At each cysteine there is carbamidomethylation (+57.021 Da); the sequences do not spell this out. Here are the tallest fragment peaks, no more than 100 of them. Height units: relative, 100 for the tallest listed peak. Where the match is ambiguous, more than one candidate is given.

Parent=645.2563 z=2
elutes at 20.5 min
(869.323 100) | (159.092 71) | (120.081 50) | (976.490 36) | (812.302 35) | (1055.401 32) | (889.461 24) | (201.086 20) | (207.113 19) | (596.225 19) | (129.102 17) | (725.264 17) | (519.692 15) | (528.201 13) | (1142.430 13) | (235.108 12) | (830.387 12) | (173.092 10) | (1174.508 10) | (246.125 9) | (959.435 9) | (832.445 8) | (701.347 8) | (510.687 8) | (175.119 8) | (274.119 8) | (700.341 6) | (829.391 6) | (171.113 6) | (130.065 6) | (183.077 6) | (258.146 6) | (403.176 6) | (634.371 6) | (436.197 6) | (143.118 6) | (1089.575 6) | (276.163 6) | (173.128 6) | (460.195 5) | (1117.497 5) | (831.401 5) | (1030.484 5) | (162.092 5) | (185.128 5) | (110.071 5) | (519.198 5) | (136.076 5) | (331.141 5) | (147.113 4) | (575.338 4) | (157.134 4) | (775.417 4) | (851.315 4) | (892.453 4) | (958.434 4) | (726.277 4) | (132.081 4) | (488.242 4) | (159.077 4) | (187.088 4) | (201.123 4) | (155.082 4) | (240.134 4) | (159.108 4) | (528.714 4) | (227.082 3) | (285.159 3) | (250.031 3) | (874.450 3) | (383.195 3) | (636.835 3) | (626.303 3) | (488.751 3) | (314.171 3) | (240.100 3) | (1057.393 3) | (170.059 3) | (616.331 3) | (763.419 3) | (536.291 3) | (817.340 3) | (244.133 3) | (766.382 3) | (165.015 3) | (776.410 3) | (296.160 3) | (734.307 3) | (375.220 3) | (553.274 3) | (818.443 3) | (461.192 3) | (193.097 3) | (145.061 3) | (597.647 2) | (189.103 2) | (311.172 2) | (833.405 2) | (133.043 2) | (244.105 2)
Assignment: FSWGSECCTR
Match confidence: almost certain
Alternatives: -
PTMs: only the fixed ones
Formula: C53H76N16O18S2
Precursor error: +1.2 ppm
Explained intensity: 53%
Bonds covered: 9 of 9
Protein: Small ribosomal subunit protein eS8 (RPS8, P62241)
Position in protein: 65-74
Neutral mass: 1288.498 Da
Residues whose order the peaks leave open: none
Labelled peaks: y7+ at 869.32, immonium W at 159.09, immonium F at 120.08, y6+ at 812.30, y8+ at 1055.40, a2+ at 207.11, y4+ at 596.23, y5+ at 725.26, y8-NH3++ at 519.69, y8++ at 528.20, y9+ at 1142.43, b2+ at 235.11, int. SW-CO at 246.13, y1+ at 175.12, int. SW at 274.12, b3-H2O+ at 403.18, y3+ at 436.20, y2+ at 276.16, b4-H2O+ at 460.20, y8-H2O++ at 519.20, int. SWG at 331.14, y7-H2O+ at 851.32, int. GS at 145.06, immonium C(cam) at 133.04

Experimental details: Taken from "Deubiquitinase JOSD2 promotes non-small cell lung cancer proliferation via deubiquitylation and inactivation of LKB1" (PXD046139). Sample origin: Homo sapiens. The study asks how the deubiquitinase JOSD2 promotes non-small cell lung cancer growth, and it identifies LKB1 as a substrate whose kinase activity JOSD2 suppresses. Sample conditions: material: cell lysate affinity pull-down. Enzyme: trypsin. MS2 spectra: HCD, acquired on Q Exactive Plus.